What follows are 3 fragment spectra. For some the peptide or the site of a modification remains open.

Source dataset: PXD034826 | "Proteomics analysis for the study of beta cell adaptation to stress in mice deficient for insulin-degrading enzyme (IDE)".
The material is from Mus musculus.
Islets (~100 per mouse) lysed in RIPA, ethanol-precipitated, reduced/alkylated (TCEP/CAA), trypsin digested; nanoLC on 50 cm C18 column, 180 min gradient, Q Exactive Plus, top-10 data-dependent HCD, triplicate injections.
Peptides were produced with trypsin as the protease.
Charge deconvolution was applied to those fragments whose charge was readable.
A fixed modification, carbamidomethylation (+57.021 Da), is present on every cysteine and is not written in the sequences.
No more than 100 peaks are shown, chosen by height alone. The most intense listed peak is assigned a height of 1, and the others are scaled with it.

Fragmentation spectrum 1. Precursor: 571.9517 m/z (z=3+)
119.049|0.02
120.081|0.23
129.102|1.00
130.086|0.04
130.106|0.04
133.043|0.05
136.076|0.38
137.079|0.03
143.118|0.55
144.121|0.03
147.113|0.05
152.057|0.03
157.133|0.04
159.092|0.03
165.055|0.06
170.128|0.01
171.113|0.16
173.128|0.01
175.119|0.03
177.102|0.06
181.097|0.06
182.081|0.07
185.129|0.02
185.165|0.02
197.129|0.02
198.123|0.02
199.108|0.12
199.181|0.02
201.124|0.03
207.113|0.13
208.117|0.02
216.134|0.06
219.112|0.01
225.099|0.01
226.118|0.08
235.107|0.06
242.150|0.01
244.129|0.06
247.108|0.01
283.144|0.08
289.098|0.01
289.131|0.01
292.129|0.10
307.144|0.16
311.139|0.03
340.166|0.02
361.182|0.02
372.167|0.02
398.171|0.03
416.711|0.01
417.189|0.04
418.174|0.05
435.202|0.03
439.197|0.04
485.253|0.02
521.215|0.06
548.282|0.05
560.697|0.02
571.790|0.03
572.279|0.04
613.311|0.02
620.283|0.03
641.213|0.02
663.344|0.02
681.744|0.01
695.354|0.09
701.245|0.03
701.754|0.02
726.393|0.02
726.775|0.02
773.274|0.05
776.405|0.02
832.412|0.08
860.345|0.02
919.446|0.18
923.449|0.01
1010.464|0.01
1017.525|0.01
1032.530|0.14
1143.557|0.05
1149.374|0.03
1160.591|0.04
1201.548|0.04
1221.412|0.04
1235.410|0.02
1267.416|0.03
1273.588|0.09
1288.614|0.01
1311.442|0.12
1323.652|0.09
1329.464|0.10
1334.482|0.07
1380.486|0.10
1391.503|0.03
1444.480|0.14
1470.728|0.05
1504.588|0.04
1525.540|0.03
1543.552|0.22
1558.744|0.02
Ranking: unknown
Observed mass: 1712.833 Da

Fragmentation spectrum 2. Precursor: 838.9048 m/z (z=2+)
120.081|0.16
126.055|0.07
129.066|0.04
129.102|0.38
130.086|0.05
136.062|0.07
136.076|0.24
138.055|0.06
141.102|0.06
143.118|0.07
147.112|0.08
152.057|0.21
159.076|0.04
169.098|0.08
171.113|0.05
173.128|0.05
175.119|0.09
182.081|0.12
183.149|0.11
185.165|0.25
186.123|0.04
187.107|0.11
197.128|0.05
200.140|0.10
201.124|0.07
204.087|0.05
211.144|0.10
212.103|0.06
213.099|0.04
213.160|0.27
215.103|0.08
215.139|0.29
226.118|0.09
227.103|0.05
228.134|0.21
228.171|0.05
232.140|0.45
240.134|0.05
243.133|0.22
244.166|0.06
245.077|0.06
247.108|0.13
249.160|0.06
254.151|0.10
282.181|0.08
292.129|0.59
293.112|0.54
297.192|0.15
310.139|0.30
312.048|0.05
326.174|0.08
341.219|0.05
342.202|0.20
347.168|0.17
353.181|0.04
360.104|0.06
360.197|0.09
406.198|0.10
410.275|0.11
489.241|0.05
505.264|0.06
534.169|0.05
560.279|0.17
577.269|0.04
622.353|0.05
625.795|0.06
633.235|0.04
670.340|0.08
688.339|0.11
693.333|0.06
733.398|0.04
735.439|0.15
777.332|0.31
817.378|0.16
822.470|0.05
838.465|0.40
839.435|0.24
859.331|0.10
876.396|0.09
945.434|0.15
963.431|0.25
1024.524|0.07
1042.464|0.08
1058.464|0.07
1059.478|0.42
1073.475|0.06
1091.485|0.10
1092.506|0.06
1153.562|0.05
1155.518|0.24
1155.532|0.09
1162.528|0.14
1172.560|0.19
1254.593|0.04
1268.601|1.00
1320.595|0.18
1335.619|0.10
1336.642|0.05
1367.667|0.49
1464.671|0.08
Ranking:
* LPAKPEVSSDEDVQY (almost certain, 99%)
Calculated monoisotopic mass: 1675.7941 Da; Error: +0.6 ppm; Organism: Mus musculus; Observed mass: 1675.795 Da; Specificity: one end was not made by the enzyme
Interpreted peaks:
1268.601 b12
292.129 y2-H2O
293.112 y2-NH3
1367.667 b13
310.139 y2
136.076 Y immonium
735.439 b7
297.192 internal PAK
182.081 y1
410.275 b4
183.149 a2
211.144 b2
282.181 b3
1024.524 b10
625.795 b12-H2O^2+
360.104 internal DED
622.353 internal PAKPEV
822.470 b8
1153.562 b11

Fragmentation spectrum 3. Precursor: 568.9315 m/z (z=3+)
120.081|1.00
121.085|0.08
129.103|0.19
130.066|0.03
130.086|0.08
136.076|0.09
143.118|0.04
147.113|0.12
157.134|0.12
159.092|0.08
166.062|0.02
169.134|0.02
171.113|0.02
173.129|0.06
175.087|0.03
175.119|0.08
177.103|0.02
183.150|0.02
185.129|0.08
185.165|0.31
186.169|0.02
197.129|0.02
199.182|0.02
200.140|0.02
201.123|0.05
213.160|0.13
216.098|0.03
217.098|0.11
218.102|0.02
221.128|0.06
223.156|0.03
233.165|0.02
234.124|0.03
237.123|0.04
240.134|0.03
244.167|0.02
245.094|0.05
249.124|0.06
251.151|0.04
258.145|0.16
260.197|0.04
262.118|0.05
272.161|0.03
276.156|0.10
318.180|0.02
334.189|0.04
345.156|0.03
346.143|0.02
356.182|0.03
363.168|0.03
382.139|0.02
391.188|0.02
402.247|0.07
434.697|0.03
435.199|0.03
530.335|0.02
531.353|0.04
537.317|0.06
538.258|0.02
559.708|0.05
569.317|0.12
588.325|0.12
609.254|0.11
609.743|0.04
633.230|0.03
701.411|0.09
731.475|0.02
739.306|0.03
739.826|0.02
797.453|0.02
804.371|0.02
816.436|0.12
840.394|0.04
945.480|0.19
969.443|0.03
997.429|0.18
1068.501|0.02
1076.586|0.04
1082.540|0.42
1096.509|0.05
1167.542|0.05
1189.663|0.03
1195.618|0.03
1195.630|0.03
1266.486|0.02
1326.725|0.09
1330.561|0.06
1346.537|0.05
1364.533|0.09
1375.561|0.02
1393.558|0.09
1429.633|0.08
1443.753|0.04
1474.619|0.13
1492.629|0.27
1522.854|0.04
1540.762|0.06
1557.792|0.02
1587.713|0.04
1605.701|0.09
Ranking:
* VLVGANFEEVAFDEK, carrying a calcium ion in place of two protons (+37.947 Da) at an undetermined site (highly likely, 90%)
Organism: Mus musculus; Observed mass: 1703.773 Da
Interpreted peaks:
120.081 F immonium
185.165 a2
1492.629 y13
129.103 y1-H2O
997.429 b9
258.145 y2-H2O
1474.619 y13-H2O
213.160 b2
147.113 y1
276.156 y2
1393.558 y12
1605.701 y14
701.411 b7
130.086 y1-NH3
1429.633 b13
121.085 F immonium 13C
262.118 internal NF
1167.542 b11
1096.509 b10
143.118 internal VA-CO
1587.713 y14-H2O
130.066 y2-NH3^2+
234.124 internal NF-CO
969.443 a9
391.188 y3
1375.561 y12-H2O
186.169 a2 13C
538.258 y4
318.180 internal VAF
1068.501 a10
171.113 internal VA